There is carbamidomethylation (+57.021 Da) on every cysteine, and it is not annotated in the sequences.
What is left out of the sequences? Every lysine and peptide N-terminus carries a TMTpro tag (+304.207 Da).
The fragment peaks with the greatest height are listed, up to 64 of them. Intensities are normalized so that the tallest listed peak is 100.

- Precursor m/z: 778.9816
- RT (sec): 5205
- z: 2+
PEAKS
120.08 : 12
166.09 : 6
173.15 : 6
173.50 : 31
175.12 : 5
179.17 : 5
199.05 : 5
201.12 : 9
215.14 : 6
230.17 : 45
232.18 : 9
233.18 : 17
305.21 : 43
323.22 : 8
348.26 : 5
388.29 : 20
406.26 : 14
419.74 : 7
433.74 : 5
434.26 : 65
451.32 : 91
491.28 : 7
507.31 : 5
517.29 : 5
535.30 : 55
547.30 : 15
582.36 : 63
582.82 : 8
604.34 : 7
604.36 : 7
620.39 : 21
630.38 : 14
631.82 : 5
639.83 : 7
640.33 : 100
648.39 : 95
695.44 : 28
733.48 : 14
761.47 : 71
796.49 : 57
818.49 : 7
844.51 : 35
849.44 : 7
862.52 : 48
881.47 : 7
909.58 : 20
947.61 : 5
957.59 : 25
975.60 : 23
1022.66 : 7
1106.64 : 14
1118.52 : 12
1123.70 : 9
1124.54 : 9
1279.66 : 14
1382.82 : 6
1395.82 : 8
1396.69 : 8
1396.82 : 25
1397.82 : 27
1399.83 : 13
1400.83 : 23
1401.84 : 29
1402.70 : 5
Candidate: ETLITIMK
Est. probability: 0.99
Next best: nothing close
Molecular formula: C58[13C]14H127N11[15N]4O19S | Theoretical neutral mass: 1555.9504 Da | Precursor error: -1.2 ppm | Matched intensity: 60% | Bonds covered: 7 of 7 | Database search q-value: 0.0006 | From protein: Secretogranin-3 (Scg3, P47868) | Stretches of unproven order: none
Fragment ions: 215.14: int. TL, 305.21: intact tag, 406.26: a1, 434.26: b1, 451.32: y1, 507.31: a2, 517.29: b2-18, 535.30: b2, 582.36: y2, 620.39: a3, 630.38: b3-18, 648.39: b3, 695.44: y3, 733.48: a4, 761.47: b4, 796.49: y4, 844.51: b5-18, 862.52: b5, 909.58: y5, 947.61: a6, 957.59: b6-18, 975.60: b6, 1022.66: y6, 1106.64: b7, 1123.70: y7

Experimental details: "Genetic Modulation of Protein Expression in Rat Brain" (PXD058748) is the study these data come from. Taxon: Rattus norvegicus. Brain proteomes of two parental rat strains and 29 HXB/BXH recombinant inbred strains were profiled by TMT-based proteomics to map genetic regulation of protein expression. Runs are fractions of pooled TMT-labelled samples, so individual strains are mixed within each run. Sample details: material: whole brain. Digested with trypsin. MS2 spectra: HCD, acquired on Orbitrap Fusion.